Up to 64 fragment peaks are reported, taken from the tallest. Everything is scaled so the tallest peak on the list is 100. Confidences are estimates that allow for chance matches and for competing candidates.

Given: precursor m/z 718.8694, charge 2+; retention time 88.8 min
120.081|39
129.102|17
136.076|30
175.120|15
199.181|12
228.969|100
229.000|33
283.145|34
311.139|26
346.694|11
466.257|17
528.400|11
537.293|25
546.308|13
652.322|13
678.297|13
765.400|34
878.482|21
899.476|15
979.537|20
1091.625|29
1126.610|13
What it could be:
  YFFTIIDAPGHR [99%]
Modifications: none
Precursor error: -0.4 ppm
Share of listed intensity explained: 53%
Measured neutral mass: 1435.724 Da
Ions assigned:
120.081|39 [immonium F]
129.102|17 [?]
136.076|30 [immonium Y]
175.120|15 [y1]
199.181|12 [?]
228.969|100 [?]
229.000|33 [?]
283.145|34 [a2]
311.139|26 [b2]
346.694|11 [?]
466.257|17 [y4]
528.400|11 [?]
537.293|25 [y5]
546.308|13 [?]
652.322|13 [y6]
678.297|13 [?]
765.400|34 [y7]
878.482|21 [y8]
899.476|15 [?]
979.537|20 [y9]
1091.625|29 [?]
1126.610|13 [y10]

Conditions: Experimental condition: organism: Metallosphaera javensis; material: whole cells; treatment: none (host monoculture). The protein sample was treated with trypsin for digestion. The instrument in this experiment was Orbitrap Exploris 480; ions were fragmented by HCD.